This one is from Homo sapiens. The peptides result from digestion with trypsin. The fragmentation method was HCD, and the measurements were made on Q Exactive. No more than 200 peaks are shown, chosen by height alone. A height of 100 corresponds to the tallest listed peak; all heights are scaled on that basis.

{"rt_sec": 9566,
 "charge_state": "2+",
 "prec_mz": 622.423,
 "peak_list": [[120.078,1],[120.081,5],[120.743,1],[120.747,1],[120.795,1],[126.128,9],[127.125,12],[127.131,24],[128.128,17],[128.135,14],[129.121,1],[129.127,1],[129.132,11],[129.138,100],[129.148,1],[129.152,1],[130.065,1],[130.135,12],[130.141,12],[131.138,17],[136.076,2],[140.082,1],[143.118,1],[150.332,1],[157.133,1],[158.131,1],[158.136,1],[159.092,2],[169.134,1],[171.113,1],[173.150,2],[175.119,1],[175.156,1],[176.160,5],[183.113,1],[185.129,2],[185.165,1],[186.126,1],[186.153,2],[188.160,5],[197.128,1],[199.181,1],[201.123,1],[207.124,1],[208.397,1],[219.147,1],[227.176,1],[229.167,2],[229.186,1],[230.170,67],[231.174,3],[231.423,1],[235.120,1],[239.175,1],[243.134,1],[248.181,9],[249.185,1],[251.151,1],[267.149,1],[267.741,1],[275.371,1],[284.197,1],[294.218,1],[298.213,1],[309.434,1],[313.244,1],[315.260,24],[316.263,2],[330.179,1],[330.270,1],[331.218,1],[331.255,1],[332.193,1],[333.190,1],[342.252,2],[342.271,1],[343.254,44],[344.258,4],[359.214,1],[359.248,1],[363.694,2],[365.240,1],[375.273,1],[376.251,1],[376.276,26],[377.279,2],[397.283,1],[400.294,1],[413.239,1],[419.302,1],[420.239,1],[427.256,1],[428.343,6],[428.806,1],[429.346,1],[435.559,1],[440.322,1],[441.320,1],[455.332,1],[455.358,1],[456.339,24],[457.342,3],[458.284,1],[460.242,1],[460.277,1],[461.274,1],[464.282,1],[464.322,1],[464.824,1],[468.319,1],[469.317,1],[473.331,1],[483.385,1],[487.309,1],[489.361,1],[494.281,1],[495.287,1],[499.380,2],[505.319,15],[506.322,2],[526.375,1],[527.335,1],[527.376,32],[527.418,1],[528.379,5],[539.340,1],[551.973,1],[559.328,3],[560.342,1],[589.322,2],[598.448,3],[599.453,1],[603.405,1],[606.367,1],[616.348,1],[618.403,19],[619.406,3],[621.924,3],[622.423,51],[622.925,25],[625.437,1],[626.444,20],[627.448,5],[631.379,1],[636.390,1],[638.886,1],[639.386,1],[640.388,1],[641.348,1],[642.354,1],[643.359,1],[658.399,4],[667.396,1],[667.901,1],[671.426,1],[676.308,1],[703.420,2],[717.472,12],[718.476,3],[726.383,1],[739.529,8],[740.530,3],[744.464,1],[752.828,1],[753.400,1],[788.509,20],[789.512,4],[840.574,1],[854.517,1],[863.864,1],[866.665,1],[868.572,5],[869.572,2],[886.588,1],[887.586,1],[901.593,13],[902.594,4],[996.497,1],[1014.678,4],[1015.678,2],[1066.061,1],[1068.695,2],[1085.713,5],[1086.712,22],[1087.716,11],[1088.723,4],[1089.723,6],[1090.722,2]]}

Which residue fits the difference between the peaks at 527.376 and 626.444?
The observed gap, 99.068, agrees with the residue mass of valine (V), 99.068.

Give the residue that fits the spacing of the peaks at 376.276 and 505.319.
The distance between the peaks is 129.043, which fits the residue mass of glutamate (E), 129.043.

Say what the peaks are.
376.28	y1 +K[+229.1629]
505.32	y2 +E
618.40	y3 +L
717.47	y4 +V
788.51	y5 +A
901.59	y6 +I
343.25	b1 +[+229.1629]-L
456.34	b2 +I
527.38	b3 +A
626.44	b4 +V
739.53	b5 +L
868.57	b6 +E
359.25	y1-NH3
487.31	y2-H2O
315.26	a1
428.34	a2
499.38	a3
598.45	a4
840.57	a6
622.42	parent++
143.12	AV-CO internal
157.13	IA-CO internal
171.11	AV internal
185.13	IA internal
243.13	LE internal
284.20	IAV internal
397.28	IAVL internal
413.24	AVLE internal
230.17	tag ion
126.13	reporter
127.13	reporter
127.13	reporter
128.13	reporter
128.14	reporter
129.13	reporter
129.13	reporter
129.14	reporter
130.14	reporter
130.14	reporter
131.14	reporter
231.17	tag ion isotope
316.26	a1 isotope
344.26	b1 isotope
377.28	y1 isotope
429.35	a2 isotope
457.34	b2 isotope
506.32	y2 isotope
528.38	b3 isotope
599.45	a4 isotope
619.41	y3 isotope
622.93	parent++ isotope
627.45	b4 isotope
718.48	y4 isotope
740.53	b5 isotope
789.51	y5 isotope
869.57	b6 isotope
902.59	y6 isotope

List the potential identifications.
#1 [+229.1629]-LIAVLEK[+229.1629] (confidence 0.90)
#2 [+229.1629]-LLAVLEK[+229.1629] (confidence 0.10)
Probably mixed in: [+229.1629]-EVTVPVFYPTEK[+229.1629] (3+), giving b2 458.28, b3 559.33, y3 606.37, b4 658.40, y4 703.42, b6 854.52